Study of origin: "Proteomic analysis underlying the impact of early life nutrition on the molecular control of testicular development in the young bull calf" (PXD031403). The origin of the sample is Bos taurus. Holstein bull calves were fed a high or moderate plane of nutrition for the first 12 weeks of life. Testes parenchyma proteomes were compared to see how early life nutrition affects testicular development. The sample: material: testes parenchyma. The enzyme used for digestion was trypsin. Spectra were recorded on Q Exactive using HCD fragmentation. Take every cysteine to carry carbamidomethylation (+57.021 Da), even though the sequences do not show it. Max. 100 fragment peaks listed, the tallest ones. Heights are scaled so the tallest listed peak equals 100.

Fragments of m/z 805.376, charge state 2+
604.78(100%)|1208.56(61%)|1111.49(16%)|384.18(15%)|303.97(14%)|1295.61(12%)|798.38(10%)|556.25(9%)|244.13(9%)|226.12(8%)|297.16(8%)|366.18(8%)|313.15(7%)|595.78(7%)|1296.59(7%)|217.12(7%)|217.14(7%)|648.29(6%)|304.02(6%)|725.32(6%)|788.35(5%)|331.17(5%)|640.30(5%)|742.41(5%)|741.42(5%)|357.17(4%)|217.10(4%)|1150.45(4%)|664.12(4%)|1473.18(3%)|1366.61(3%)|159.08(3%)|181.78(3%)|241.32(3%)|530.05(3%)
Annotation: y6 640.30 | y8 +GT 798.38 | y11 +PTD 1111.49 | y11^2 556.25 | y12 +P 1208.56 | y12^2 604.78 | y13 +S 1295.61 | y13^2 648.29 | y14 +A 1366.61 | b3 +AAT 244.13 | y12-18^2 595.78 | y15-18^2 725.32 | b3-18 226.12 | b4-18 297.16 | b5-18 384.18 | internal AS 159.08 | internal TASP 357.17
Assignment: AATASPPTDGTSGYSAR
Conf.: probable, 90%
Monoisotopic mass: 1608.7380 Da
Explained intensity: 74%
From protein: Microtubule associated protein 1A (MAP1A, A0A3Q1M9Z4)
Protein's organism: Bos taurus
Order not shown by the fragments: A1-T3, P7-D9, G10-T11, S12-R17